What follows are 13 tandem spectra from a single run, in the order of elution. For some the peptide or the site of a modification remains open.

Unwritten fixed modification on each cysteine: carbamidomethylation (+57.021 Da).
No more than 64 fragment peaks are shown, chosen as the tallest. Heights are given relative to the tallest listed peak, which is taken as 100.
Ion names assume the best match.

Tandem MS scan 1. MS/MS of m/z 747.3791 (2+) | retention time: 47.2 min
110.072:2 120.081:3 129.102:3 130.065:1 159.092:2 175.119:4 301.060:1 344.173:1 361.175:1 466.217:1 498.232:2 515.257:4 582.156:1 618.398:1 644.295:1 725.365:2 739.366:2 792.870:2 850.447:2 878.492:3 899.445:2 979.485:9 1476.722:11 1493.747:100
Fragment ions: 175.119 (y1+), 850.447 (y7+), 979.485 (y8+), 515.257 (b5+), 644.295 (b6+), 899.445 (b9+), 344.173 (y2-NH3+), 498.232 (b5-NH3+), 120.081 (immonium F), 159.092 (immonium W)
Candidate sequences:
  RTAADEGVVSFWR | 0.90
PTMs: none | Theoretical neutral mass: 1492.7423 Da | Mass error: +0.9 ppm | Order not fixed by the main ion series: R1-D5, G7-V9, S10-W12

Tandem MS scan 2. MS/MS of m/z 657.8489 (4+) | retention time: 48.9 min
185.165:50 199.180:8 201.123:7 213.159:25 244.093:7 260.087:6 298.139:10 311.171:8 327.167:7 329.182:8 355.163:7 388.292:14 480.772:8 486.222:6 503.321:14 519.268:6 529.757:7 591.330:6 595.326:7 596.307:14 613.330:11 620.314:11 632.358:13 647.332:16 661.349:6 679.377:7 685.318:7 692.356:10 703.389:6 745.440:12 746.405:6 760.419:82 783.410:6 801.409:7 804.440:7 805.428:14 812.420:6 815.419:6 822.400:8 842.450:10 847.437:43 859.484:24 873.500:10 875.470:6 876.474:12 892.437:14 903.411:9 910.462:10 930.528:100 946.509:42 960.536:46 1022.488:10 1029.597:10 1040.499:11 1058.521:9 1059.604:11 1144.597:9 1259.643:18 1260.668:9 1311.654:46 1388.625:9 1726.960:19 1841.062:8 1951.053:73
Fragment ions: 388.292 (y3+), 503.321 (y4+), 632.358 (y5+), 703.389 (y6+), 760.419 (y7+), 873.500 (y8+), 930.528 (y9+), 1029.597 (y10+), 1259.643 (y12+), 213.159 (b2+), 679.377 (b7-H2O+), 185.165 (a2+), 244.093 (int(ADG))
Candidate sequences:
  VLADGIQKTQDTVDDVGIGAEDIKK | 0.90
PTMs: none | Theoretical neutral mass: 2627.3654 Da | Mass error: +0.4 ppm | Order not fixed by the main ion series: V1-L2, A3-V13, I23-K25
Likely also present: QNKELPEAVTNLEDKLK, 3+, precursor 657.02. Ions: 613.330 (b5+), 745.440 (y6+), 859.484 (y7+), 910.462 (b8+), 960.536 (y8+), 1059.604 (y9+), 1726.960 (y15+)

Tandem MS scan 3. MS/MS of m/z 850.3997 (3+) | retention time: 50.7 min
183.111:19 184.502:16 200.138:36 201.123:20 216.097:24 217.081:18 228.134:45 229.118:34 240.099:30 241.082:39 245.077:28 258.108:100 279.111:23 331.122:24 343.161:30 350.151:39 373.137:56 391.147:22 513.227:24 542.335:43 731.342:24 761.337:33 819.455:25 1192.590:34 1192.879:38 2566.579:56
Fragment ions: 391.147 (y3+), 229.118 (b2+), 343.161 (b3+), 761.337 (b7+), 258.108 (y2-H2O+), 373.137 (y3-H2O+), 513.227 (b5-H2O+), 201.123 (a2+), 331.122 (int(DNT))
Candidate sequences:
  LDNTSTEGDSLEQKTQALNIDEQ | 0.60

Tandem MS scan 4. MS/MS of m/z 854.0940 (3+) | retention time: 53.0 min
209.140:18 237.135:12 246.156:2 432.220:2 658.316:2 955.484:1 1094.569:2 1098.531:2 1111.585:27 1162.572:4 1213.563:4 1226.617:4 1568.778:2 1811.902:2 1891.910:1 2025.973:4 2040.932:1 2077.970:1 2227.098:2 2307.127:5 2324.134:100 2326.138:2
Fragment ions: 246.156 (y2+), 432.220 (y4+), 658.316 (y6+), 1111.585 (y10+), 1226.617 (y11+), 1568.778 (y14+), 2227.098 (y20+), 2324.134 (y21+), 1162.572 (y21++), 237.135 (b2+), 1094.569 (y10-NH3+), 2307.127 (y21-NH3+), 209.140 (a2+)
Candidate sequences:
  HVPTVSEIENLDDPSRIPEGEAR | 0.90
PTMs: none | Theoretical neutral mass: 2559.2565 Da | Mass error: +1.4 ppm | Order not fixed by the main ion series: H1-V2, T4-E9, N10-D12, P14-I17, P18-E19, G20-E21, A22-R23

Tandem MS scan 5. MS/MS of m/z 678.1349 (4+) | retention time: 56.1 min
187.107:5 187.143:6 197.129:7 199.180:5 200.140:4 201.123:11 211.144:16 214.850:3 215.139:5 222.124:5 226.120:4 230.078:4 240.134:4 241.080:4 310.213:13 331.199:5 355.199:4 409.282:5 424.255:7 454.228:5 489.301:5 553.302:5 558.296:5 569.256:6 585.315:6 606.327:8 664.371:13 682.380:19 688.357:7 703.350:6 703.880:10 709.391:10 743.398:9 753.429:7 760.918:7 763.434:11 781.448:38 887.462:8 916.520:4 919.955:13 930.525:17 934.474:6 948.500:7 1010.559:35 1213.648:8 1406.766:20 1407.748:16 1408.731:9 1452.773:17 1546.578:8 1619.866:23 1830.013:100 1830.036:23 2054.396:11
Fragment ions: 930.525 (y8+), 1406.766 (y12+), 703.880 (y12++), 760.918 (y13++), 1619.866 (y14+), 1830.013 (y16+), 682.380 (b6+), 781.448 (b7+), 240.134 (b2-H2O+), 454.228 (b4-H2O+), 664.371 (b6-H2O+), 763.434 (b7-H2O+), 197.129 (int(VP)), 211.144 (int(PL)), 310.213 (int(VPL)), 409.282 (int(VPLV)), 424.255 (int(PIVN))
Candidate sequences:
  EKDVPLVVPIVNPEHIDVVENKVK | 0.90
PTMs: none | Theoretical neutral mass: 2708.5113 Da | Mass error: -0.3 ppm | Order not fixed by the main ion series: E1-L6, P9-I10, P13-I16, D17-K24

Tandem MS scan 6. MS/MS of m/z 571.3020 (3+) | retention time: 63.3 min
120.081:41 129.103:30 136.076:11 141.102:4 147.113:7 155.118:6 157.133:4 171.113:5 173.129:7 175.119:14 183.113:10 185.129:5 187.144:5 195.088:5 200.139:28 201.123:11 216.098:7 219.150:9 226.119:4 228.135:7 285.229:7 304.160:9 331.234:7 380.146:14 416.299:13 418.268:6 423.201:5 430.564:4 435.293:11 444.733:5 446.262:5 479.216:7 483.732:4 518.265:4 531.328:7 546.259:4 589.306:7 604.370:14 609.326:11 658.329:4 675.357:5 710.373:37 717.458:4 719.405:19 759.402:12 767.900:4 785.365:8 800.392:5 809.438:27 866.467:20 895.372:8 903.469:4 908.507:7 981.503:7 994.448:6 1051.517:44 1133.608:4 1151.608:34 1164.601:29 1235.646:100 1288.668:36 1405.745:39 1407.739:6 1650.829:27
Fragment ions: 147.113 (y1+), 331.234 (y3+), 446.262 (y4+), 609.326 (y5+), 710.373 (y6+), 809.438 (y7+), 908.507 (y8+), 518.265 (b5+), 589.306 (b6+), 903.469 (b9+), 200.139 (y2-H2O+), 201.123 (y2-NH3+), 658.329 (b7-H2O+), 129.103 (a2+), 380.146 (int(TYD)), 479.216 (int(VTYD)), 136.076 (immonium Y)
Candidate sequences:
  GVLM(ox)TASQVVTYDIAK | 0.99
PTMs: oxidation on M4 | Theoretical neutral mass: 1710.8862 Da | Mass error: -1.2 ppm | Order not fixed by the main ion series: G1-T5, S7-Q8, I14-A15

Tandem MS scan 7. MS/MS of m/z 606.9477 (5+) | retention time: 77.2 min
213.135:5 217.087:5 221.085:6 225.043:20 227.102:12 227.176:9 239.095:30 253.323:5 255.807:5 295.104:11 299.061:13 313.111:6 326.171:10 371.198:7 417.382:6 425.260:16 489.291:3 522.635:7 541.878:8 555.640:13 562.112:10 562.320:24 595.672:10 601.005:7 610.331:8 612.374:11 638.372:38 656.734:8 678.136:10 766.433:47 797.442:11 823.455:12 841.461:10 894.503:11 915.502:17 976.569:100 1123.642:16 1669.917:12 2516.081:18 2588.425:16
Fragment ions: 425.260 (y3+), 213.135 (y3++), 638.372 (y5+), 766.433 (y6+), 976.569 (y8+), 1123.642 (y9+), 562.320 (y9++), 227.176 (b2+), 522.635 (b14+++), 227.102 (int(PE)), 326.171 (int(PEV))
Candidate sequences:
  LIPEVIGREIEKSTQTIFPLQNVHIR | 0.90
PTMs: none | Theoretical neutral mass: 3029.7026 Da | Mass error: -0.2 ppm | Order not fixed by the main ion series: P3-T14, Q15-I17, P19-L20, N22-V23, H24-R26

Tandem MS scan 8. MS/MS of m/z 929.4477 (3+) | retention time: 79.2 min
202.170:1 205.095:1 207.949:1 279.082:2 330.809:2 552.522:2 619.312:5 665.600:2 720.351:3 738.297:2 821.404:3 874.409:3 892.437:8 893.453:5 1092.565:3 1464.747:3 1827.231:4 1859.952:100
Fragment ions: 619.312 (y6+), 720.351 (y7+), 821.404 (y8+), 892.437 (y9+), 1092.565 (y11+), 205.095 (b2+), 874.409 (y9-H2O+)
Candidate sequences:
  FGIYEFLKEQYM(ox)ESIATTGGTEQK | 0.90
PTMs: oxidation on M12 | Theoretical neutral mass: 2785.3157 Da | Mass error: +2.0 ppm | Order not fixed by the main ion series: F1-G2, I3-E13, S14-I15, G19-K24

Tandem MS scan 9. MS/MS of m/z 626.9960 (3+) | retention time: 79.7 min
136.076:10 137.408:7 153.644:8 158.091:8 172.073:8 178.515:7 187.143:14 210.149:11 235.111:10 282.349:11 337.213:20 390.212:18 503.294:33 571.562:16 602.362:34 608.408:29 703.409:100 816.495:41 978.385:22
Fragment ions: 390.212 (y3+), 503.294 (y4+), 602.362 (y5+), 703.409 (y6+), 816.495 (y7+), 158.091 (y1-NH3+), 187.143 (a2+), 172.073 (int(NG))
Candidate sequences:
  LTAADFNGCLLTVLQSR | 0.90
PTMs: only the fixed ones | Theoretical neutral mass: 1877.9669 Da | Mass error: -0.4 ppm | Order not fixed by the main ion series: L1-L10, Q15-R17

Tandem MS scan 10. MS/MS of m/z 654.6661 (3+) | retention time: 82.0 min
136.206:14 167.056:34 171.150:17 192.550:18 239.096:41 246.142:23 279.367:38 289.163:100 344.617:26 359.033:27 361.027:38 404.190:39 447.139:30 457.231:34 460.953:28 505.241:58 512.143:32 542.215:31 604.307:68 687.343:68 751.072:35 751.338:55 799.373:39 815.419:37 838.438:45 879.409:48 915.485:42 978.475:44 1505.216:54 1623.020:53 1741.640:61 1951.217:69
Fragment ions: 289.163 (y2+), 404.190 (y3+), 505.241 (y4+), 604.307 (y5+), 751.338 (y6+), 879.409 (y7+), 978.475 (y8+), 687.343 (y6-CH4SO+), 542.215 (b5-H2O+), 447.139 (int(SEDD)), 457.231 (int(DDLI))
Candidate sequences:
  LSEDDLIVVVQM(ox)VTDNR | 0.90
PTMs: oxidation on M12 | Theoretical neutral mass: 1960.9776 Da | Mass error: -0.6 ppm | Order not fixed by the main ion series: L1-V9, N16-R17

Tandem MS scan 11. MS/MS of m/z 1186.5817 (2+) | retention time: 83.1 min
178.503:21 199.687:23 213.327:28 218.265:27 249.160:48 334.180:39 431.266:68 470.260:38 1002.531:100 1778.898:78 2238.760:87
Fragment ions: 431.266 (y4+), 1002.531 (y9+), 334.180 (b3+), 249.160 (a2+)
Candidate sequences:
  YIGYDM(ox)DQAIALWNSALNVAK | 0.60

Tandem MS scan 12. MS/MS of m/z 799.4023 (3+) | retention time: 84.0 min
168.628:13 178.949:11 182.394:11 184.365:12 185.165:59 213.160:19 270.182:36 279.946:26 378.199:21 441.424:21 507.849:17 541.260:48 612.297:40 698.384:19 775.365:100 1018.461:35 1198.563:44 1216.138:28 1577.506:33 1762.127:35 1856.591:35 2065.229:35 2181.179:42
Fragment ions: 378.199 (y4+), 541.260 (y5+), 612.297 (y6+), 775.365 (y7+), 1018.461 (y9+), 213.160 (b2+), 270.182 (b3+), 185.165 (a2+)
Candidate sequences:
  VIGVSSIAAFTAFNGWYAYGSSK | 0.90
PTMs: none | Theoretical neutral mass: 2395.1848 Da | Mass error: +0.1 ppm | Order not fixed by the main ion series: V1-I2, V4-N14, G15-W16, G20-K23

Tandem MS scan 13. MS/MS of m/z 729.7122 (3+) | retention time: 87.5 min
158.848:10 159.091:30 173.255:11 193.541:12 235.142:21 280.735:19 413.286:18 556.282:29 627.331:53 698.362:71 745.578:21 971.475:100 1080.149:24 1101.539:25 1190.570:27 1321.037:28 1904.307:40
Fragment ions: 556.282 (y4+), 627.331 (y5+), 698.362 (y6+), 971.475 (y8+), 235.142 (a2+), 159.091 (immonium W)
Candidate sequences:
  YVSLLNQEGVISWAAAYFR | 0.60

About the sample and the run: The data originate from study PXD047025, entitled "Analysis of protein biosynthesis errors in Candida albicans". organism=Candida albicans. The study develops mass spectrometry and bioinformatics pipelines to detect low-level amino acid misincorporation across the Candida albicans proteome. It compares a wild-type strain with an engineered strain that misincorporates leucine at high levels at CUG codons. Each lysate was split into 8 gel fractions, and the fractions were reinjected using exclusion lists. Glass-bead lysis, then 12% SDS-PAGE with 8 gel fractions per lane and in-gel tryptic digestion. C18 nanoLC with a 92 min gradient on a Q Exactive, DDA top-10 HCD. Reinjections used exclusion lists of the most abundant peptides. The digest was prepared with trypsin. Mass spectrometer used: Q Exactive.